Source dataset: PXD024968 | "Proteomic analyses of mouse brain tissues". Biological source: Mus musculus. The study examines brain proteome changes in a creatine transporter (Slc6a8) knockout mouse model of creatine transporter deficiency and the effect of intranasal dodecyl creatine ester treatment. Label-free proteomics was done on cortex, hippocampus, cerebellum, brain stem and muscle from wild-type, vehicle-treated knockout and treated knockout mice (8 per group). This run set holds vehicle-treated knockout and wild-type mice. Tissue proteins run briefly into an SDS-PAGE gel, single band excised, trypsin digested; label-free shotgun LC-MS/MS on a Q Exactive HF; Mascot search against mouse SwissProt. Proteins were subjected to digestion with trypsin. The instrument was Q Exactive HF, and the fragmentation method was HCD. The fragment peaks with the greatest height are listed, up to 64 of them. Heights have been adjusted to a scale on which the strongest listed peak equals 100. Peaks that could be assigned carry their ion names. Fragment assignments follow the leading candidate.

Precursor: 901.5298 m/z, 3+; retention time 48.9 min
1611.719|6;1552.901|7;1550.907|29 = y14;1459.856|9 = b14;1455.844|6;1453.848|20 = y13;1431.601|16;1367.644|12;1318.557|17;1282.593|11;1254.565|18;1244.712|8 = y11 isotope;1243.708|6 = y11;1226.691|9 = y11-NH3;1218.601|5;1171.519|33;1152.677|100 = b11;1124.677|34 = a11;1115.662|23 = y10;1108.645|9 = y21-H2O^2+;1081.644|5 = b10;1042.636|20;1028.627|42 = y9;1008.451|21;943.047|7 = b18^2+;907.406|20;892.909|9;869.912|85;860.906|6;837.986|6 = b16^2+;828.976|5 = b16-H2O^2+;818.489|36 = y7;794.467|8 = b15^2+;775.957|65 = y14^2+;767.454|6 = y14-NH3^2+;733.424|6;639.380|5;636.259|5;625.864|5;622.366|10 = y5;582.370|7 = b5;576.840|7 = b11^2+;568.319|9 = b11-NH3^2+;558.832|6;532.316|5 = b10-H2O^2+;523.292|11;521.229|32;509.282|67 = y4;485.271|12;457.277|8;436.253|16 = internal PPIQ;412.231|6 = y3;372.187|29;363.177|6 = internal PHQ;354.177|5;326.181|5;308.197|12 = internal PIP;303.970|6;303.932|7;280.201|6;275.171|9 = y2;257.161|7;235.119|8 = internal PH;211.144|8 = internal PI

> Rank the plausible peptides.
SKRPIPISTTAPPIQSPLPVIPHQK
Confidence: 99%
Runners-up: none in contention
Likely also present: KGADIM[Oxidation]YTGTLDC[Carbamidomethyl]WR, charge 2, m/z 901.91; its peaks: 257.161 (b3), 372.187 (b4), 485.271 (b5), 521.229 (y3), 636.259 (y4), 907.406 (y7), 1008.451 (y8), 1171.519 (y9), 1282.593 (b12), 1318.557 (y10)